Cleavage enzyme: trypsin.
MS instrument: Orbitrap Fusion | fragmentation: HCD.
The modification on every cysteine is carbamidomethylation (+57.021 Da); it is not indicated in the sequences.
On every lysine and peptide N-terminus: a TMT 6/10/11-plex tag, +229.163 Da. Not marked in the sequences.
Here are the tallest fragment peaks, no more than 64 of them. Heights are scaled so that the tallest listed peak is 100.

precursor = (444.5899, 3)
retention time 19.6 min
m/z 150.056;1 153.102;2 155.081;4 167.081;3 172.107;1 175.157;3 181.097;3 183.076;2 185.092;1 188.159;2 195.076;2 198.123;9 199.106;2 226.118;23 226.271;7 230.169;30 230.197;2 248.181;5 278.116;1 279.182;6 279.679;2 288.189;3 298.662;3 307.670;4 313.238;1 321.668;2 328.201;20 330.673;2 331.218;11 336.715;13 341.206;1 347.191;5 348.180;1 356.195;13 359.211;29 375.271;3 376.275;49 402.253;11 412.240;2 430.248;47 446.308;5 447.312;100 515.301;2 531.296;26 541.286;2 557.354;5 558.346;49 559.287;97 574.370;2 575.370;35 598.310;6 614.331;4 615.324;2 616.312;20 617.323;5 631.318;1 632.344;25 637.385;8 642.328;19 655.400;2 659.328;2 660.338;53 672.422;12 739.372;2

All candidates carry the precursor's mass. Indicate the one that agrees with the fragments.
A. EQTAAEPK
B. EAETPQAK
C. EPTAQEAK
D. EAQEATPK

Option B: EAETPQAK. b and y ions with a match: 2 for A, 10 for B, 3 for C and 4 for D.

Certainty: very high, 99%
Explained peaks: {"181.10": "TP-H2O internal", "198.12": "PQ-CO internal", "199.11": "TP internal", "226.12": "PQ internal", "230.17": "cleaved tag", "279.68": "y_3-NH3^2+", "288.19": "y_3^2+", "328.20": "y_4-NH3^2+", "331.22": "a_1", "336.72": "y_4^2+", "359.21": "b_1", "376.28": "y_1", "402.25": "a_2", "412.24": "b_2-H2O", "430.25": "b_2", "447.31": "y_2", "531.30": "a_3", "558.35": "y_3-NH3", "559.29": "b_3", "575.37": "y_3", "632.34": "a_4", "642.33": "b_4-H2O", "655.40": "y_4-NH3", "660.34": "b_4", "672.42": "y_4"}